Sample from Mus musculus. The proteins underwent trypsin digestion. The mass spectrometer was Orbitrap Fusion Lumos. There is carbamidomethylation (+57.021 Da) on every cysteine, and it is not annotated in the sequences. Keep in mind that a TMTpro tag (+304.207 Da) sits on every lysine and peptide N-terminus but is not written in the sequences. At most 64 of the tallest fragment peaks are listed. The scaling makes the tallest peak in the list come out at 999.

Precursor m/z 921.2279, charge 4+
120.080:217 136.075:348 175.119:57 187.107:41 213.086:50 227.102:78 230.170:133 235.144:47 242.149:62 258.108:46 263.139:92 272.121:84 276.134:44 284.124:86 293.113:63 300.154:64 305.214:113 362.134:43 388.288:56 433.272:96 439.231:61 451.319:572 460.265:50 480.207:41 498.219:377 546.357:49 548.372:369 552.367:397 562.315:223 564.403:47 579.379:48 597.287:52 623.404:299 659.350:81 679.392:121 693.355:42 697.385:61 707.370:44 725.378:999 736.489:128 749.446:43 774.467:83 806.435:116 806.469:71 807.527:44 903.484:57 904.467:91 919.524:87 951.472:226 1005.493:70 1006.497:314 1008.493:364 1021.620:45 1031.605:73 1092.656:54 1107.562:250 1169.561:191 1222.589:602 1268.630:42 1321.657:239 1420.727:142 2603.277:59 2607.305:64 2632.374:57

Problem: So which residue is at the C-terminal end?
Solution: K (lysine).

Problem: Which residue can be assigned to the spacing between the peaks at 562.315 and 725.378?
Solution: Gap 163.063: tyrosine (Y), residue mass 163.063.

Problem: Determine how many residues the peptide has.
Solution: Number of residues: 29.

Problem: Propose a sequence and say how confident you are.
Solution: QEYPEGVDVVYESVGGAMFDLAVDALATK (confidence 0.99)

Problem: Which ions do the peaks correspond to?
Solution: 120.080 immonium F; 136.075 immonium Y; 187.107 internal-SV; 227.102 internal-PE; 235.144 internal-VY-CO; 263.139 internal-VY; 284.124 internal-PEG; 293.113 internal-EY; 300.154 internal-DLA; 305.214 cleaved tag; 433.272 b1; 451.319 y1; 498.219 internal-PEGVD; 552.367 y2; 562.315 b2; 597.287 internal-PEGVDV; 623.404 y3; 697.385 a3; 707.370 b3-H2O; 725.378 b3; 736.489 y4; 807.527 y5; 951.472 b5; 1008.493 b6; 1021.620 y7; 1092.656 y8; 1107.562 b7; 1222.589 b8; 1321.657 b9; 1420.727 b10

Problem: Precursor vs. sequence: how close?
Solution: Computed m/z 921.2268, giving +1.2 ppm error.